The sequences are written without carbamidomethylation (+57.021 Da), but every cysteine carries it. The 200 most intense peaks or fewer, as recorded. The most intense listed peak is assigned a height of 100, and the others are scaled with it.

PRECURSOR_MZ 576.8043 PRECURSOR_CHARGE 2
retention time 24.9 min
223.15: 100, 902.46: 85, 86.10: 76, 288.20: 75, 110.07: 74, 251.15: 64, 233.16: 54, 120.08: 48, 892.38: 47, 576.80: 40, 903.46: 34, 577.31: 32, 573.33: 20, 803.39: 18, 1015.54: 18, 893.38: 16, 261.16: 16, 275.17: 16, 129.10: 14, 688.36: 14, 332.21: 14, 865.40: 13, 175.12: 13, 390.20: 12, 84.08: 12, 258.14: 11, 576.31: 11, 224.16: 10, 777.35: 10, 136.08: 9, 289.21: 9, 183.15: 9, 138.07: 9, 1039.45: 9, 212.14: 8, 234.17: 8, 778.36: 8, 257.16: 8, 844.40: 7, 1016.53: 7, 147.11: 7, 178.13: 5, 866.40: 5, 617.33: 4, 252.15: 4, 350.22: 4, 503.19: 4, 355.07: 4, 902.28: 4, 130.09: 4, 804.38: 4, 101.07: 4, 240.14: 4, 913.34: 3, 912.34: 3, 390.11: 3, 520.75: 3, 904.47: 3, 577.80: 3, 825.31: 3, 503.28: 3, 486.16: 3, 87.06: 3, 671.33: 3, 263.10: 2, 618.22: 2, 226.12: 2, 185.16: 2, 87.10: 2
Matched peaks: 175.12 (y1 +R), 288.20 (y2 +L), 573.33 (y5 +GLD), 688.36 (y6 +D), 803.39 (y7 +D), 902.46 (y8 +V), 1015.54 (y9 +I), 251.15 (b2 +HI), 350.22 (b3 +V), 865.40 (b8), 671.33 (y6-NH3), 332.21 (b3-H2O), 223.15 (a2), 576.80 (parent^2+), 86.10 (Imm-L/I), 110.07 (Imm-H), 87.10 (Imm-L/I 13C), 224.16 (a2 13C), 252.15 (b2 13C), 289.21 (y2 13C), 577.31 (parent^2+ 13C), 577.80 (parent^2+ 13C2), 866.40 (b8 13C), 903.46 (y8 13C), 904.47 (y8 13C2)
Peptide candidates:
- HIVDDGLDLR (prob. 0.99)
PTMs: none; Monoisotopic mass: 1151.5935 Da; Bonds covered: 7 of 9; Source protein: Cullin-associated NEDD8-dissociated protein 1 (NEZAVI_LOCUS14288, A0A9P0MXR8); Species: Nezara viridula; Residues whose order the peaks leave open: G6-D8
Another precursor seems to contribute: LFDCNLDQK (2+), giving 147.11 (y1), 261.16 (b2), 275.17 (y2), 390.20 (y3), 503.28 (y4), 617.33 (y5), 777.35 (y6), 892.38 (y7), 1039.45 (y8)

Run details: The analysed material came from Nezara viridula. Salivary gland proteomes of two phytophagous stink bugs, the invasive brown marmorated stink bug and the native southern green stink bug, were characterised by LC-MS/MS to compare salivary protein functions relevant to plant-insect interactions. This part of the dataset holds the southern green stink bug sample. Salivary glands from four mature females dissected, crushed and sonicated in extraction buffer; reduced, alkylated, cleaned up with a 2D Clean-Up Kit, digested in solution with trypsin; LC-MS/MS on Q Exactive Plus, positive ion mode. Enzymatic digestion was performed using trypsin. Measurements were performed with Q Exactive Plus as the instrument.